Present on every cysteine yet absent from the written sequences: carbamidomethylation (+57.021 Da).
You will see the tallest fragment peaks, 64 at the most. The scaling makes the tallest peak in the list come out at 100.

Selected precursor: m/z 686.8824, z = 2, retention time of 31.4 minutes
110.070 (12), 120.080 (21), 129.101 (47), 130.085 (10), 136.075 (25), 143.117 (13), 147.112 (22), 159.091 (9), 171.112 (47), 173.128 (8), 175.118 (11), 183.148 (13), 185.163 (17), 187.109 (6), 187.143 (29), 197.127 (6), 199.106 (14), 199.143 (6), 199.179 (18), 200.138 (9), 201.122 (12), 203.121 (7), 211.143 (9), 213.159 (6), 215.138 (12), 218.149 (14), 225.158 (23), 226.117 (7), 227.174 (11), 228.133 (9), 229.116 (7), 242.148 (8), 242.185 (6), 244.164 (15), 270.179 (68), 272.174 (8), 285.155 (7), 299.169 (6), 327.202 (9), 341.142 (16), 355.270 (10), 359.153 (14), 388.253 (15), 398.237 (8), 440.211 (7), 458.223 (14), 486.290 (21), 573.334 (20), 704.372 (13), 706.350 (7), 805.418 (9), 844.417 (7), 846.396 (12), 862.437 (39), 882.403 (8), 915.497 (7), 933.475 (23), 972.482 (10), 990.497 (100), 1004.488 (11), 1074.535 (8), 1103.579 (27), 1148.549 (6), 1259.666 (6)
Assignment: IGVIGAGTMGQGIAK
Estimated probability: 95%
Monoisotopic mass: 1371.7544 Da
Precursor mass error: -3.0 ppm
Bond coverage: 12 of 14
Residues whose order the peaks leave open: G10-Q11, G12-I13
Annotation:
* 147.112 = y1+
* 218.149 = y2+
* 388.253 = y4+
* 573.334 = y6+
* 704.372 = y7+
* 805.418 = y8+
* 862.437 = y9+
* 933.475 = y10+
* 990.497 = y11+
* 1103.579 = y12+
* 1259.666 = y14+
* 171.112 = b2+
* 270.179 = b3+
* 129.101 = y1-H2O+
* 130.085 = y1-NH3+
* 200.138 = y2-H2O+
* 201.122 = y2-NH3+
* 972.482 = y11-H2O+
* 143.117 = a2+
* 242.185 = a3+
* 185.163 = int VI-CO
* 213.159 = int VI
* 242.148 = int IGA
* 299.169 = int QGI
* 327.202 = int GVIG

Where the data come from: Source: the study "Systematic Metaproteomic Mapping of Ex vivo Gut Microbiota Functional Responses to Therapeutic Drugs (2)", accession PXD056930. Sample details: organism: human gut metagenome; material: feces (ex vivo cultured gut microbiota). Enzyme used for proteolysis: trypsin. Instrument and fragmentation method: Orbitrap Exploris 480, HCD.